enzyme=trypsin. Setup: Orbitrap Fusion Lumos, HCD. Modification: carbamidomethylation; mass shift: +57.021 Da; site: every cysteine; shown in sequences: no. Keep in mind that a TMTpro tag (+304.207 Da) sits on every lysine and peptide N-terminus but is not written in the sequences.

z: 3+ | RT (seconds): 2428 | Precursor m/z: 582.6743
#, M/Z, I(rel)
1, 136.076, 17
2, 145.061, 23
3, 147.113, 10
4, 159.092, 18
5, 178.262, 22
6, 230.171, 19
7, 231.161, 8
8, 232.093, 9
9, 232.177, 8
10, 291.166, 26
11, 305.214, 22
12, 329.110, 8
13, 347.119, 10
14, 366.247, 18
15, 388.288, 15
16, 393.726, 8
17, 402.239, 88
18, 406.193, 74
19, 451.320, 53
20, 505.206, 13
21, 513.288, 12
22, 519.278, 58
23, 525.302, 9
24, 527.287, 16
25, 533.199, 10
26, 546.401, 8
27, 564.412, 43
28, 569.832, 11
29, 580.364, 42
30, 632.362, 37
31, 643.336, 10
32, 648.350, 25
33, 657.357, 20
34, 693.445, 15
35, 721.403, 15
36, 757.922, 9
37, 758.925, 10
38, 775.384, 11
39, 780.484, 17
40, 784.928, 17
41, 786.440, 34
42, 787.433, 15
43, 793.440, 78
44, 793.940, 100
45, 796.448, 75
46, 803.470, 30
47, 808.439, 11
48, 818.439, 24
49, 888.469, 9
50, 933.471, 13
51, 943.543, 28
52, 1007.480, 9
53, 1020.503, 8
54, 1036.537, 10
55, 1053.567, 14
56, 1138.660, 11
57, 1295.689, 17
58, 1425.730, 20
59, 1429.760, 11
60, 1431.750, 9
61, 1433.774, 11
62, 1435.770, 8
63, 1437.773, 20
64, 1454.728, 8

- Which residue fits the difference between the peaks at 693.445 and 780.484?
  A difference of 87.039 is observed; it matches serine (S), residue mass 87.032.

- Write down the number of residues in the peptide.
  It has 9 residues.

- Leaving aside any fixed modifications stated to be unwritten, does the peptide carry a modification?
  No reportable modification.

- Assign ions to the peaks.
  451.320 (y1+ +K), 580.364 (y2+ +E), 693.445 (y3+ +I), 780.484 (y4+ +S), 943.543 (y5+ +Y), 231.161 (b1++ +R), 803.470 (b4+ +LND), 402.239 (b4++), 1053.567 (b6+ +YS), 527.287 (b6++), 1295.689 (b8+ +IE), 648.350 (b8++), 786.440 (b4-NH3+), 393.726 (b4-NH3++), 1036.537 (b6-NH3+), 546.401 (a2+), 136.076 (immonium Y), 305.214 (tag ion)

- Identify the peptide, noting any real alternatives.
  RLNDYSIEK [very high, 99%]

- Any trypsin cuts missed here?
  Total missed: 1 (after R1).

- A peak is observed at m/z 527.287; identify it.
  The peak at m/z 527.287 is b6++: the first 6 residues (RLNDYS), charge 2+.

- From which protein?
  Titin (Ttn, A2ASS6), residues 8761 to 8769.

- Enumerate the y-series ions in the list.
  y1, y2, y3, y4 and y5.